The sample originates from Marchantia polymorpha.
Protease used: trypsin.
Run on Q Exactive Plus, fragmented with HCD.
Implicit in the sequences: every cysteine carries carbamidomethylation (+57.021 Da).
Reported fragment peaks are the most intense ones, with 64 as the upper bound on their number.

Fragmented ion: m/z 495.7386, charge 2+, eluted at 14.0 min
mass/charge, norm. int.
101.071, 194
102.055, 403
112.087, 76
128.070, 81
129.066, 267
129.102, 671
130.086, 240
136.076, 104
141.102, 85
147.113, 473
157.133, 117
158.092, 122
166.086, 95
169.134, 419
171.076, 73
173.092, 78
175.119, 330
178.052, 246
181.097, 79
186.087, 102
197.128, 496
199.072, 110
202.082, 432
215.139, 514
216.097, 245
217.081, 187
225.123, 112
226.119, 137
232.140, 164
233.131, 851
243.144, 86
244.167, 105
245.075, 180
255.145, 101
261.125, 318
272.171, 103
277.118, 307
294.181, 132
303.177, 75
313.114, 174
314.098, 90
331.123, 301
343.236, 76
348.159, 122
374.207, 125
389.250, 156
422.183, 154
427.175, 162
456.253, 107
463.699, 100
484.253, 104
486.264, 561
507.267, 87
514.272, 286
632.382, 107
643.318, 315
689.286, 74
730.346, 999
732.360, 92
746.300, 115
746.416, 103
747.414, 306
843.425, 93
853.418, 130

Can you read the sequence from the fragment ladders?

A neutral mass of 989.463 Da follows from the precursor at m/z 495.7386 with charge 2+.

y-ion ladder, read starting at the C-terminus, from H2O plus a proton (19.018):
y1 175.119: +156.101 = R
y2 272.171: +97.052 = P
y ion 514.272: +242.101 = a gap consistent with N + Q
y ion 643.318: +129.046 = E
y ion 730.346: +87.028 = S
y ion 843.425: +113.079 = L/I
Remaining mass between the last y ion and MH+: 147.04 = M(+15.99)

From a start of one proton (1.007), the b ions read from the N-terminal end:
b2 261.125: +260.118 = a gap consistent with L/I + M(+15.99), or P + Y
b3 348.159: +87.034 = S

These singly charged ions give only part of the sequence: M[Oxidation]LSE[gap 242.101]PR. Leu and Ile weigh the same, so both are written L.

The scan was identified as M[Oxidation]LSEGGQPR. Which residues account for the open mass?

GGQ weighs 242.102, for the gap of 242.101.
Whole peptide: calculated 989.460 Da, measured 989.463.

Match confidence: 99%
Fragment assignments: y1 175.119, y2 272.171, y5 514.272, y6 643.318, y7 730.346, y8 843.425, b2 261.125, b3 348.159, y1-NH3 158.092, y2-NH3 255.145, b2-CH4SO 197.128, a2 233.131, int. SEGG 331.123, Q immonium 101.071, E immonium 102.055, R-NH3 immonium 112.087